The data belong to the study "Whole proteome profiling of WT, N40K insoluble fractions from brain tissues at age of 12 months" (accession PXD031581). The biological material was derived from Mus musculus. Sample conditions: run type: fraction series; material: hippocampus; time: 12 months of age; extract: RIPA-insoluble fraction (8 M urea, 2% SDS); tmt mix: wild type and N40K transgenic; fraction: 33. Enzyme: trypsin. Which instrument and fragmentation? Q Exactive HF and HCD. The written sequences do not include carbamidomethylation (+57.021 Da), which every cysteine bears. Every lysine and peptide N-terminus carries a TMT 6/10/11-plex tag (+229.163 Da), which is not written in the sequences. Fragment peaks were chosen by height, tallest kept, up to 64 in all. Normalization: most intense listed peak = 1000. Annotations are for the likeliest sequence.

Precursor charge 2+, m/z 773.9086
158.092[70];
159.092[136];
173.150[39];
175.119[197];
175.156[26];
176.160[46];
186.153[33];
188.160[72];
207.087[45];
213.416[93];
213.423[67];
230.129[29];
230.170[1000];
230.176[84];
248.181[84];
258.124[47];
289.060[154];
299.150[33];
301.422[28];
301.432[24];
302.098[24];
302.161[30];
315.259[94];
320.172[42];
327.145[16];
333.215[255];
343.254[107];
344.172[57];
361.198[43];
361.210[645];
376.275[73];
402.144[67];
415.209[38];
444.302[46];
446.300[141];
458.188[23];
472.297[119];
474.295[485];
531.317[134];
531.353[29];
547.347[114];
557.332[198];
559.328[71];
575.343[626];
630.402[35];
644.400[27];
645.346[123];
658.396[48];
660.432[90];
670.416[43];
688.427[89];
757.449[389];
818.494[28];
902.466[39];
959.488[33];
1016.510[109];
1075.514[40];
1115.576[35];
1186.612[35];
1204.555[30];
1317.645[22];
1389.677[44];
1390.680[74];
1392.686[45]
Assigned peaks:
| m/z | ion |
|---|---|
| 175.119 | y1 |
| 361.198 | y2 |
| 645.346 | y6 |
| 1075.514 | y10 |
| 1204.555 | y11 |
| 343.254 | b1 |
| 472.297 | b2 |
| 559.328 | b3 |
| 658.396 | b4 |
| 902.466 | b6 |
| 959.488 | b7 |
| 1016.510 | b8 |
| 1115.576 | b9 |
| 1186.612 | b10 |
| 158.092 | y1-NH3 |
| 344.172 | y2-NH3 |
| 415.209 | y3-NH3 |
| 315.259 | a1 |
| 444.302 | a2 |
| 630.402 | a4 |
| 302.098 | internal DEG |
| 159.092 | immonium W |
| 230.170 | intact tag |
Shortlist: {"LESVDEGGVAWR": "99%"}
Modified residues: only the fixed ones
Cleavages seen: 10 of 11
Source protein: SH3 and multiple ankyrin repeat domains protein 1 (Shank1, D3YZU1)
Residues: 702-713